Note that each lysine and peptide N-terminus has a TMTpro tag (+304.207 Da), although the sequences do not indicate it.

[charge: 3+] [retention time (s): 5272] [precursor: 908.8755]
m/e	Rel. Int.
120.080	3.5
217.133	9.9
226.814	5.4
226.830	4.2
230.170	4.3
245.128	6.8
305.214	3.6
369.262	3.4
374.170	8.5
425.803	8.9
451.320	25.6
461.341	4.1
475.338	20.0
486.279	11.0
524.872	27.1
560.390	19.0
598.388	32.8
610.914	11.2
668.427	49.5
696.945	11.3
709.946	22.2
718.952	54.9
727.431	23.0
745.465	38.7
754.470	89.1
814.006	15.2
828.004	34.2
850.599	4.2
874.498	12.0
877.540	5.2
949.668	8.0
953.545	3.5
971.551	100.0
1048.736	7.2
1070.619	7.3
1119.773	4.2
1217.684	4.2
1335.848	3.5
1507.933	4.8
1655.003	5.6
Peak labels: 971.551 (y5) | 754.470 (b9 2+) | 718.952 (b8 2+) | 668.427 (b7 2+) | 745.465 (b9-H2O 2+) | 828.004 (b10 2+) | 598.388 (y2) | 524.872 (b4 2+) | 451.320 (y1) | 727.431 (y3) | 709.946 (b8-H2O 2+) | 475.338 (b3 2+) | 560.390 (b5 2+) | 874.498 (y4) | 610.914 (b6 2+) | 486.279 (y5 2+) | 217.133 (int PF-CO) | 425.803 (b2 2+) | 374.170 (int PFE) | 949.668 (b3) | 1070.619 (y6) | 1048.736 (b4) | 245.128 (int PF) | 1655.003 (b10) | 877.540 (b11 2+) | 1507.933 (b9) | 1119.773 (b5) | 850.599 (b2) | 1217.684 (y7) | 305.214 (intact tag) | 1335.848 (b7) | 953.545 (y5-H2O) | 120.080 (imm F) | 369.262 (b1 2+)
Sequence: KLVVATDTAFVPFEFK (confidence 99%)
PTMs: only the fixed ones
Molecular formula: C112[13C]21H209N21[15N]6O32
Calculated mass: 2723.6084 Da
Mass error: -1.4 ppm
Matched intensity: 94%
Order not fixed by the main ion series: none

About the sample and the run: Proteins were digested with trypsin. The mass spectrometer used for acquisition was Orbitrap Fusion Lumos.